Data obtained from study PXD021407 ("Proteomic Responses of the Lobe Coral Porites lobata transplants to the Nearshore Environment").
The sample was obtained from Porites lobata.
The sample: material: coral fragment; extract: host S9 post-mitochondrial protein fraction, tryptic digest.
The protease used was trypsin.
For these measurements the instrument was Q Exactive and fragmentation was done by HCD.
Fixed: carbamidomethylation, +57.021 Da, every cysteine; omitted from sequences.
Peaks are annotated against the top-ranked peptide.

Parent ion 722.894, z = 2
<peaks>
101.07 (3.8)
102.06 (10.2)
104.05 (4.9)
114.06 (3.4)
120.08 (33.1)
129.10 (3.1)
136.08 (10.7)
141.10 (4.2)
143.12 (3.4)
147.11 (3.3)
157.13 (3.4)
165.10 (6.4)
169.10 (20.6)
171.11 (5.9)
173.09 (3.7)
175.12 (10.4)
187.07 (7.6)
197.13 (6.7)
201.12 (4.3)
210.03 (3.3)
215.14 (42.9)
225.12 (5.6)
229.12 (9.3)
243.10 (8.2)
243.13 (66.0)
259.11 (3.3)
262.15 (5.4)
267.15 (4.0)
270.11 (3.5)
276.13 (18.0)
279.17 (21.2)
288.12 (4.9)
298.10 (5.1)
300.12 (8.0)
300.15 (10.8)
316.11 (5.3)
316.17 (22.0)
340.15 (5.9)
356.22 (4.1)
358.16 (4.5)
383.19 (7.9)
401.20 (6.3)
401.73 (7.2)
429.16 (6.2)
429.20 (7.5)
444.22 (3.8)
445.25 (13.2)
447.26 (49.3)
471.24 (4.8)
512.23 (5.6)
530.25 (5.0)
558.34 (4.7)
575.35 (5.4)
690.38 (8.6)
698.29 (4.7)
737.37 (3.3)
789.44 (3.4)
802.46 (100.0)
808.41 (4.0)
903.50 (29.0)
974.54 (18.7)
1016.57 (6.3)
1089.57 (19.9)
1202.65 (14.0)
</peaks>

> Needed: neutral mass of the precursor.
1443.773 Da, which is the difference m/z − 1.00728 multiplied by 2.

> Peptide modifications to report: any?
Modifications to report: none.

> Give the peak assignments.
ion	m/z
y1	175.12
y4	445.25
y5	558.34
y7	802.46
y7++	401.73
y8	903.50
y9	974.54
y10	1089.57
y11	1202.65
b2	243.13
b3	356.22
b4	471.24
b2-H2O	225.12
a2	215.14
int LG-CO	143.12
int LG	171.11
int AT	173.09
int DA	187.07
int LD-CO	201.12
int LD	229.12
int DAT-H2O	270.11
int DAT	288.12
int LDA	300.15
int ELD-H2O	340.15
int ELD	358.16
int LDAT	401.20
int ELDA	429.20
imm E	102.06
imm F	120.08

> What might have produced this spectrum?
LELDATPFLGNVR
Est. probability: 99%

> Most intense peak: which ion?
The peak at m/z 802.46 comes from y7, that is, the last 7 residues (PFLGNVR), charge 1+.